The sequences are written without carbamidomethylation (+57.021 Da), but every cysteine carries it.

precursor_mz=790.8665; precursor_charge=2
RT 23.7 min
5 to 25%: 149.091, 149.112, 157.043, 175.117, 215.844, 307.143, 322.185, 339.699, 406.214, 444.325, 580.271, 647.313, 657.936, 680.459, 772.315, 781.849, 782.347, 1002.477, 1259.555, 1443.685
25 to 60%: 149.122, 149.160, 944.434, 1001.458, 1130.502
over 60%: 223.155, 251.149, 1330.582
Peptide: HLAEEGPAEGSGEAAR, almost certain, 99%
Modified residues: none
Formula: C64H101N21O26
Theoretical neutral mass: 1579.7227 Da
Share of listed intensity explained: 68%
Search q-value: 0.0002
Protein: Chloride intracellular channel protein 6 (CLIC6, Q96NY7)
Order not fixed by the main ion series: P7-E9, G10-A15
Peak labels:
175.117  y1
647.313  y7
944.434  y10
1001.458  y11
1130.502  y12
1259.555  y13
1330.582  y14
1443.685  y15
251.149  b2
322.185  b3
580.271  b5
223.155  a2
781.849  parent-H2O(2+)
782.347  parent-NH3(2+)

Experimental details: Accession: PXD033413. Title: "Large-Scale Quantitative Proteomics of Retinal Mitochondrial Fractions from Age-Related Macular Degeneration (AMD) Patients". Derived from Homo sapiens. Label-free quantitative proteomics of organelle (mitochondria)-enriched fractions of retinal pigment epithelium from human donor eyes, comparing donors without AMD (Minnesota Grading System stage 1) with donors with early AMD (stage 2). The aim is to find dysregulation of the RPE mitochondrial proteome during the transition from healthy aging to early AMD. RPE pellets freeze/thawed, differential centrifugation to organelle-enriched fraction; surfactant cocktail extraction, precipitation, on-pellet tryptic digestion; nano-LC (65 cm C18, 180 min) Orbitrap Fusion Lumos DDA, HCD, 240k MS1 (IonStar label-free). Experimental condition: material: retinal pigment epithelium, organelle-enriched fraction; clinical group: early AMD (Minnesota Grading System stage 2). The peptides result from digestion with trypsin. For these measurements the instrument was Orbitrap Fusion Lumos.